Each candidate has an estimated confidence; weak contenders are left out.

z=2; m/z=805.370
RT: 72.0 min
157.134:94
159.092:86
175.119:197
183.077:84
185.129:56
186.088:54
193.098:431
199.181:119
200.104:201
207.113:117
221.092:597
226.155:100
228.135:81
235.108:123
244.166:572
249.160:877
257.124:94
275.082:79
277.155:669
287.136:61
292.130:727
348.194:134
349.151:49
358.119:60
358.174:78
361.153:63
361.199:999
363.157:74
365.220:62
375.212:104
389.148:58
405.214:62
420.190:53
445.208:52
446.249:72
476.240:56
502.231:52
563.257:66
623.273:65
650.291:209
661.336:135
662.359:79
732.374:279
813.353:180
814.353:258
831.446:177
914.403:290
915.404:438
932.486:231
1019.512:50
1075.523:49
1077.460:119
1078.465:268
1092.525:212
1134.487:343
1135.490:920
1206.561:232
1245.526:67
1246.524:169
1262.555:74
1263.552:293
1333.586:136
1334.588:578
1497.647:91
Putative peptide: IYAQGYTYSSDWR
How sure: 0.99
Alternative assignments: n/a
Monoisotopic mass: 1608.7209 Da
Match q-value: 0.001
Observed mass: 1608.725 Da
Peptide ends: one end was not made by the enzyme
Residues the ladder does not order: I1-Y2, S10-D11
Identified fragments:
- imm(W), 159.092
- y1, 175.119
- a2, 249.160
- int AQG, 257.124
- b2, 277.155
- b3, 348.194
- int QGY, 349.151
- y2, 361.199
- int SDW, 389.148
- int YAQG, 420.190
- y4, 563.257
- y5, 650.291
- y6, 813.353
- y7, 914.403
- y8, 1077.460
- y9, 1134.487
- y10-NH3, 1245.526
- y10, 1262.555
- y11, 1333.586

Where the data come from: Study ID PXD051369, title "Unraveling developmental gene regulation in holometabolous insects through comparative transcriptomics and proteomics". The sample under study is from Bombyx mori. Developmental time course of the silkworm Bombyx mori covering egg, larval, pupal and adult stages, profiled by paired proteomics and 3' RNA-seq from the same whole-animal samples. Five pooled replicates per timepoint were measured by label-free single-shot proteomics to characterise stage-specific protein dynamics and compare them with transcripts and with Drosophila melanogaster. Experimental condition: material: whole animal; time: egg, freshly laid (white); stage: egg. The sample was digested using trypsin. The peptide ions were fragmented by HCD; the mass spectrometer was Orbitrap Exploris 480.